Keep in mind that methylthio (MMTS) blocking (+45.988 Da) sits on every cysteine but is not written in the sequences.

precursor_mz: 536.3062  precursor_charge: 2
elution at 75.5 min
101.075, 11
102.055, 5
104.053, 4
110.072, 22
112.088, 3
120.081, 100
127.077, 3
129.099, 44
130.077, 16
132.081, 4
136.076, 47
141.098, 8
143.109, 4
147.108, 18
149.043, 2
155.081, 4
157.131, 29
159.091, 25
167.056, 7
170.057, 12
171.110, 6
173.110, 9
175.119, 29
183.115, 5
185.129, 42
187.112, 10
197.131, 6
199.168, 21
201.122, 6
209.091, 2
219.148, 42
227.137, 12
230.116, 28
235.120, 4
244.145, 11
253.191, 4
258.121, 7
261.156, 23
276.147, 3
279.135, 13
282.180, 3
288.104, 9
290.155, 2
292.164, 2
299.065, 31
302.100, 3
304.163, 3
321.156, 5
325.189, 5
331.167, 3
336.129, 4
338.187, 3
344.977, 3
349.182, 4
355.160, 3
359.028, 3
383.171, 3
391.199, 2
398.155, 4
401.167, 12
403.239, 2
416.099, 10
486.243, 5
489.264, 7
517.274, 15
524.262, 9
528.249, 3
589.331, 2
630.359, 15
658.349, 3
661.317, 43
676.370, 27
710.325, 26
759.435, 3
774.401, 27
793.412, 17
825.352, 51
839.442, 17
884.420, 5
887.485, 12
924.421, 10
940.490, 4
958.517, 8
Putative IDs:
- LAIIGDDINK [very strong, 99%]
Molecular formula: C47H82N12O16
Calculated monoisotopic mass: 1070.5972 Da
Error: +0.6 ppm
Backbone bonds with an ion: 6 of 9
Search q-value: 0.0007
Measured neutral mass: 1070.598 Da
Assignments: 261.156 y2, 489.264 y4, 661.317 y6, 774.401 y7, 887.485 y8, 958.517 y9, 185.129 b2
Apparently also in the isolation window: FVDGEWYR (2+), giving 175.119 y1, 524.262 y3, 710.325 y5, 825.352 y6, 924.421 y7

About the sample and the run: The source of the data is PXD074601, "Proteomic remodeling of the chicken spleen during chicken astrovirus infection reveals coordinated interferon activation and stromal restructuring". Origin (species): Gallus gallus. The sample: strain: specific-pathogen-free White Leghorn; material: spleen; time: 4 days post-infection. The digestion used trypsin. The instrument in this experiment was Q Exactive.